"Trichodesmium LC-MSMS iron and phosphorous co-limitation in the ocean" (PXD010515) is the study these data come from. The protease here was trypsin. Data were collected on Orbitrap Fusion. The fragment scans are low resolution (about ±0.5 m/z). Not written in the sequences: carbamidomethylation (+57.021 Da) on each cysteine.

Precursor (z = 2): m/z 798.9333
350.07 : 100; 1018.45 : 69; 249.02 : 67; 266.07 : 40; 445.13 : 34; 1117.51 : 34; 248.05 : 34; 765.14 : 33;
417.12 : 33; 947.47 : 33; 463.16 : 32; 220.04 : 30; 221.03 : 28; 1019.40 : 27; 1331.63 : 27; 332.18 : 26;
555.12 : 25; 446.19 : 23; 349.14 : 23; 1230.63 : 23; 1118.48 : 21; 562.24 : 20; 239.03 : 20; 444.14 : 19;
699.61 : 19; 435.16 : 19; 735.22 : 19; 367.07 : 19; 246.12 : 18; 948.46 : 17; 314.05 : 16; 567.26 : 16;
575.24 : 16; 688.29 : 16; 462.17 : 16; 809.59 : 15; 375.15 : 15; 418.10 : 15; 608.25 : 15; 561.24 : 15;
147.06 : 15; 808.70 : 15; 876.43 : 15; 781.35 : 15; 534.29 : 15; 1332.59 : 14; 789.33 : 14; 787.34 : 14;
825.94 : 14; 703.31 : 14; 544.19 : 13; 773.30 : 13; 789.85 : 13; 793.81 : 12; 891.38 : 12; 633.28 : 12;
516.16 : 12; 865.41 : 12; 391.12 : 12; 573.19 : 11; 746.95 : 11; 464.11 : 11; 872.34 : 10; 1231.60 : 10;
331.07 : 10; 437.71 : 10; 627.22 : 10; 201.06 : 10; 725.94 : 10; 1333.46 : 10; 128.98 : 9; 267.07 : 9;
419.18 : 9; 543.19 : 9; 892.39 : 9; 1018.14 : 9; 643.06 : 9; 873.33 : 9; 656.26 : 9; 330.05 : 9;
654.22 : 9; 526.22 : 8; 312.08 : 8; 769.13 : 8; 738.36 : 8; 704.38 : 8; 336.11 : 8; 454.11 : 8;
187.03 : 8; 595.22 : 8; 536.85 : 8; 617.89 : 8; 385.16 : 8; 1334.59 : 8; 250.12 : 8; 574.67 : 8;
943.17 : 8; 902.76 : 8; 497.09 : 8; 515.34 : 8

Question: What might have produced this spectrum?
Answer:
* QHTLVAASTLEAEVK	99%

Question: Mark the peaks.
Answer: y1 = 147.06, y2 = 246.12, y3 = 375.15, y4 = 446.19, y5 = 575.24, y6 = 688.29, y7 = 789.33, y8 = 876.43, y9 = 947.47, y10 = 1018.45, y11 = 1117.51, y12 = 1230.63, y13 = 1331.63, b2 = 266.07, b3 = 367.07, b2-H2O = 248.05, b2-NH3 = 249.02, b3-H2O = 349.14, b3-NH3 = 350.07, b4-H2O = 462.17, b4-NH3 = 463.16, b5-H2O = 561.24, b5-NH3 = 562.24, b6-NH3 = 633.28, b7-H2O = 703.31, b9-H2O = 891.38, precursor-H2O(2+) = 789.85, b4-NH3 M+1 = 464.11, y9 M+1 = 948.46, y10 M+1 = 1019.40, y11 M+1 = 1118.48, y12 M+1 = 1231.60, y13 M+1 = 1332.59

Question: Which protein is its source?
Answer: Large ribosomal subunit protein uL18 (rplR, Q110C2), residues 48 to 62.

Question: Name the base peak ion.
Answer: Ion: b3-NH3. m/z: 350.07. Corresponds to the first 3 residues (QHT), charge 1+ after loss of ammonia.

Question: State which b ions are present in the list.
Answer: b2 and b3.